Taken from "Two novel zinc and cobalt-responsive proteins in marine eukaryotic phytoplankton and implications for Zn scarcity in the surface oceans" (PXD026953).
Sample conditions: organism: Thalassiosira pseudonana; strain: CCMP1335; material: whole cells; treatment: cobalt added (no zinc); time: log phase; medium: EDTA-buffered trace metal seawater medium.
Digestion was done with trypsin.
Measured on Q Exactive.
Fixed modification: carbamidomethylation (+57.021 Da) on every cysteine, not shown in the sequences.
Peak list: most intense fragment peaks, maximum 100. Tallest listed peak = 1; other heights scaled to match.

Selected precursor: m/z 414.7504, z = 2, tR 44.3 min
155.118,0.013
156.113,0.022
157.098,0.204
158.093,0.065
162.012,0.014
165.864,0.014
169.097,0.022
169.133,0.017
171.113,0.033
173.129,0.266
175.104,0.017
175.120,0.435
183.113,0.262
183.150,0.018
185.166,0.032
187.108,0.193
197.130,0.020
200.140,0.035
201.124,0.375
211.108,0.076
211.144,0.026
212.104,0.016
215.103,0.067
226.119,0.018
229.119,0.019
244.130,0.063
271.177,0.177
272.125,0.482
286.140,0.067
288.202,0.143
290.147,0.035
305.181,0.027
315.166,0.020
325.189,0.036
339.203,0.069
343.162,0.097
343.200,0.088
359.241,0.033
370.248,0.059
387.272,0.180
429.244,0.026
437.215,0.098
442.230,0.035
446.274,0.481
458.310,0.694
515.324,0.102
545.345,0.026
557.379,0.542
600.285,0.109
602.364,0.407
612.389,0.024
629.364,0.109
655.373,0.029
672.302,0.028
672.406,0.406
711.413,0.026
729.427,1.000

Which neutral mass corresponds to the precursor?
Neutral mass: 827.486 Da; formula: (m/z − 1.00728) × 2.

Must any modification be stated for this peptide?
No.

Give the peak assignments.
157.098	b2
158.093	y1-NH3
171.113	internal VA
175.120	y1
187.108	internal DV-CO
215.103	internal DV
244.130	a3
271.177	y2-NH3
272.125	b3
286.140	internal DVA
288.202	y2
343.162	internal GDVA
370.248	y3-NH3
387.272	y3
442.230	b5
458.310	y4
557.379	y5
655.373	y6-NH3
672.406	y6
711.413	y7-H2O
729.427	y7

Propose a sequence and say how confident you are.
VGDVAVIR
Chance of being right: 99%

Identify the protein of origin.
purine-nucleoside phosphorylase (PNP1, B8C8W1, Thalassiosira pseudonana), residues 83 to 90.

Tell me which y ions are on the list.
y1, y2, y3, y4, y5, y6 and y7.

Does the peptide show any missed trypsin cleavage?
There are none.